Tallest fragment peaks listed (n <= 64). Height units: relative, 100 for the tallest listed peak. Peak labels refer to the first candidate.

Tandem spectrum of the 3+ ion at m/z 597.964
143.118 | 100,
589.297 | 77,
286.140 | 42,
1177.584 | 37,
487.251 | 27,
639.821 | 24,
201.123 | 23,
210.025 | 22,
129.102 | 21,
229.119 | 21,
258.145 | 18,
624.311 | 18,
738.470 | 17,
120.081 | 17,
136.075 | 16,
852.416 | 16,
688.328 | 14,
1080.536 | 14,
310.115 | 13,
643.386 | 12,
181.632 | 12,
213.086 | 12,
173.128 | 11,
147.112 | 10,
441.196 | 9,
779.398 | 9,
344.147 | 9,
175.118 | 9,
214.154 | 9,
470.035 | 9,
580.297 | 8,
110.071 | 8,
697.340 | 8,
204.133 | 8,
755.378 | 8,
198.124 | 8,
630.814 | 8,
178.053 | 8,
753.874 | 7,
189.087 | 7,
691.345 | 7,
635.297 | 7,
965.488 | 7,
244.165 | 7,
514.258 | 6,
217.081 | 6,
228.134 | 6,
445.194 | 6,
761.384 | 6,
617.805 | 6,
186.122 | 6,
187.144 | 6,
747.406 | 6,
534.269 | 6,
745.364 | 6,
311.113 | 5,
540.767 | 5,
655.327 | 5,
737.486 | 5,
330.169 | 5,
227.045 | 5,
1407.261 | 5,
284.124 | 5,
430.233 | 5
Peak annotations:
147.11: y1
204.13: y2
430.23: y4
487.25: y5
624.31: y6
852.42: y8
965.49: y9
1080.54: y10
540.77: y10(2+)
1177.58: y11
589.30: y11(2+)
639.82: y12(2+)
697.34: y13(2+)
753.87: y14(2+)
286.14: b2
514.26: b4
129.10: y1-H2O
186.12: y2-H2O
580.30: y11-H2O(2+)
630.81: y12-H2O(2+)
688.33: y13-H2O(2+)
745.36: y14-NH3(2+)
258.15: a2
189.09: DT-CO internal
201.12: ID-CO internal
213.09: PD internal
217.08: DT internal
229.12: ID internal
284.12: GPE internal
344.15: DID internal
441.20: PDID internal
691.35: PDIDIH internal
110.07: immonium H
Candidate sequences:
* LD[Carbamidomethyl]IDTPDIDIHGPEGK, 40%
* [Carbamidomethyl]-LDIDTPDIDIHGPEGK, 30%
The fragments leave the site open.

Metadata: Derived from Mus musculus. Sample conditions: material: keratinocytes; genotype: Cre-inducible TurboID-MAP3K1 transgenic. enzyme=trypsin. The measurements used Orbitrap Eclipse as the mass spectrometer and HCD for fragmentation.